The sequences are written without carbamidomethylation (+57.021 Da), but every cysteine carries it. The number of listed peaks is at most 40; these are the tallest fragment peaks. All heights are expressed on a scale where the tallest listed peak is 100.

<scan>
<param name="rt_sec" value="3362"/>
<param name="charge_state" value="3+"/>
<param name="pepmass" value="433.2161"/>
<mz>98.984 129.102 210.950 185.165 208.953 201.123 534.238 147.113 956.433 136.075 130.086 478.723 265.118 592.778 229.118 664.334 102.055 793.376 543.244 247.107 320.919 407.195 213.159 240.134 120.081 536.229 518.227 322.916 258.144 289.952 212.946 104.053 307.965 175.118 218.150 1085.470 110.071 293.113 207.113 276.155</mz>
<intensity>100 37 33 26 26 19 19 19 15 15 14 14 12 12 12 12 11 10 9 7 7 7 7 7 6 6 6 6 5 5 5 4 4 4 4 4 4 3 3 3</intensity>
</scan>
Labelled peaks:
  147.11 y1 +K
  276.16 y2 +E
  407.20 y3 +M
  664.33 y5 +KE
  793.38 y6 +E
  956.43 y7 +Y
  478.72 y7 2+
  1085.47 y8 +E
  543.24 y8 2+
  592.78 y9 2+ +V
  213.16 b2 +IV
  129.10 y1-H2O
  130.09 y1-NH3
  258.14 y2-H2O
  518.23 y4-H2O
  534.24 y8-H2O 2+
  185.17 a2
  102.06 immonium E
  104.05 immonium M
  136.08 immonium Y
Possible identities:
  IVEYEKEMEK: near certain, 99%
Mods: none; Theoretical neutral mass: 1296.6272 Da; Matched intensity: 48%; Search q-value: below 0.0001; From protein: ATP synthase peripheral stalk subunit d, mitochondrial (ATP5PD, O75947); Residues: 112-121; Precursor neutral mass: 1296.626 Da; Residues the ladder does not order: K6-E7

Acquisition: Species in the dataset: Homo sapiens and Mus musculus. Protease: trypsin. Spectra from Q Exactive.